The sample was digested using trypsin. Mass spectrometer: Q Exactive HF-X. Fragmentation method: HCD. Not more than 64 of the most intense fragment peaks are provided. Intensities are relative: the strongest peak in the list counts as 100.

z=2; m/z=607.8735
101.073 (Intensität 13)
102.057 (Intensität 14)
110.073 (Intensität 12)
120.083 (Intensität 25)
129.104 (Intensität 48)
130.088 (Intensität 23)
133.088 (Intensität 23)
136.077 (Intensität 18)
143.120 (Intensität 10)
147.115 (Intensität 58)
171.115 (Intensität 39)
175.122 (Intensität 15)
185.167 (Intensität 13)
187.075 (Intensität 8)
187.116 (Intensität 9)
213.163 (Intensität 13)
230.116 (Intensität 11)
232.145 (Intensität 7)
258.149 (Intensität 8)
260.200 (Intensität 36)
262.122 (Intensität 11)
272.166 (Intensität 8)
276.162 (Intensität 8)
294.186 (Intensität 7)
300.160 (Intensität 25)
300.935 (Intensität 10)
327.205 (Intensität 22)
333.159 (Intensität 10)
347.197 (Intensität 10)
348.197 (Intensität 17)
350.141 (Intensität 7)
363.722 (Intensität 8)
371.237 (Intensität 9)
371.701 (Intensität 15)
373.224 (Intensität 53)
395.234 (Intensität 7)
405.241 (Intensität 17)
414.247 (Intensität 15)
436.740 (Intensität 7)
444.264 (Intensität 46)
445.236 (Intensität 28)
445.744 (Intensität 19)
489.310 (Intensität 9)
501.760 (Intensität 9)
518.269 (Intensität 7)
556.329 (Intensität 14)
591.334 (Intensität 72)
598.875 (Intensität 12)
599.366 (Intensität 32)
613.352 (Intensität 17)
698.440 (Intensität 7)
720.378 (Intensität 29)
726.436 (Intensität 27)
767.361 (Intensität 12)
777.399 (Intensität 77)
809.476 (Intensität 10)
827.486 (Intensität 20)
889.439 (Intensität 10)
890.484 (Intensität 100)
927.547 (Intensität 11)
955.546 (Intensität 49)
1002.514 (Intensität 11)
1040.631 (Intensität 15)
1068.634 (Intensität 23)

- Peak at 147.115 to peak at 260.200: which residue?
  It works out to 113.085, which fits leucine or isoleucine (L/I) (residue mass 113.084).

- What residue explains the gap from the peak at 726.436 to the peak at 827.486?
  That is a gap of 101.050, so it matches threonine (T) (residue mass 101.048).

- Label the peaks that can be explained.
  147.115: y1 +K, 260.200: y2 +L, 489.310: y4 +TQ, 556.329: b5, 613.352: b6 +G, 726.436: b7 +L, 363.722: b7^2, 827.486: b8 +T, 414.247: b8^2, 955.546: b9 +Q, 1068.634: b10 +L, 129.104: y1-H2O, 130.088: y1-NH3, 371.237: y3-NH3, 1040.631: y10-H2O, 809.476: b8-H2O, 405.241: b8-H2O^2, 698.440: a7, 927.547: a9, 599.366: precursor-NH3^2, 272.166: internal ATV, 101.073: immonium Q

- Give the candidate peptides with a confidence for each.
    RATVQGLTQLK [99%]

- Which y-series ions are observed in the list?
  y1, y2 and y4.

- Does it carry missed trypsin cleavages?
  It contains 1, located after R1.

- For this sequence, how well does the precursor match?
  With a calculated m/z of 607.8644, the error comes to +15.0 ppm.